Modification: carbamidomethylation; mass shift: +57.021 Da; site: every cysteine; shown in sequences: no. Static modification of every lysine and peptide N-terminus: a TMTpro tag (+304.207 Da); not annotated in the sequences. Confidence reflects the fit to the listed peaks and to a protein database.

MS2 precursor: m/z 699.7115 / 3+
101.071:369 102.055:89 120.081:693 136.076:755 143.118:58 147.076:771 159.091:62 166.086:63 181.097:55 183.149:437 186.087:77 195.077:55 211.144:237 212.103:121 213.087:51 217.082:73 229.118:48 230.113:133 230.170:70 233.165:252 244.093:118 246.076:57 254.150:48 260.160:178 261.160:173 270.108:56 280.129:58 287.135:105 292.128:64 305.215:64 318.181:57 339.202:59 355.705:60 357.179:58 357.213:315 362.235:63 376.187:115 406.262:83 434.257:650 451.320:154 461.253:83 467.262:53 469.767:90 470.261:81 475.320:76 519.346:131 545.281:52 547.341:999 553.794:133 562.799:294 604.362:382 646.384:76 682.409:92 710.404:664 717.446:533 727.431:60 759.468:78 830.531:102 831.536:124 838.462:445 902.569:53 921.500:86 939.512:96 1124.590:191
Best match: EIYQTQGIFLDQPLQ
P(correct): 99%
Calculated mass: 2096.1115 Da
Explained intensity: 73%
Protein match: Triacylglycerol hydrolase DDHD2 (DDHD2, O94830)
Location: 697-711
Protein's organism: Homo sapiens
Order taken from the database: Q6-G7, I8-Q12
Peak annotations:
101.071 369 immonium Q
102.055 89 immonium E
120.081 693 immonium F
136.076 755 immonium Y
143.118 58 n/a
147.076 771 y1
159.091 62 n/a
166.086 63 n/a
181.097 55 n/a
183.149 437 PL-CO internal
186.087 77 QG internal
195.077 55 n/a
211.144 237 PL internal
212.103 121 QT-H2O internal
213.087 51 n/a
217.082 73 n/a
229.118 48 LD internal
230.113 133 QT internal
230.170 70 n/a
233.165 252 IF-CO internal
244.093 118 DQ internal
246.076 57 n/a
254.150 48 n/a
260.160 178 y2
261.160 173 IF internal
270.108 56 n/a
280.129 58 n/a
287.135 105 TQG internal
292.128 64 YQ internal
305.215 64 whole tag
318.181 57 GIF internal
339.202 59 y3-H2O
355.705 60 n/a
357.179 58 LDQ internal
357.213 315 y3
362.235 63 n/a
376.187 115 FLD internal
406.262 83 a1
434.257 650 b1
451.320 154 n/a
461.253 83 n/a
467.262 53 y4-H2O
469.767 90 n/a
470.261 81 n/a
475.320 76 n/a
519.346 131 a2
545.281 52 n/a
547.341 999 b2
553.794 133 n/a
562.799 294 n/a
604.362 382 n/a
646.384 76 n/a
682.409 92 a3
710.404 664 b3
717.446 533 n/a
727.431 60 n/a
759.468 78 n/a
830.531 102 n/a
831.536 124 n/a
838.462 445 b4
902.569 53 n/a
921.500 86 b5-H2O
939.512 96 b5
1124.590 191 b7

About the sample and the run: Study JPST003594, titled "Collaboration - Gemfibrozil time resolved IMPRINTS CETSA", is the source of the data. Taxonomy: Homo sapiens. PC3 cells treated with gemfibrozil or DMSO, heat-challenged at several temperatures, soluble proteins digested, TMT16 labelled and pooled per temperature, fractionated offline, analysed on a Q Exactive. The digesting enzyme was trypsin. Recorded with HCD fragmentation (instrument: Q Exactive).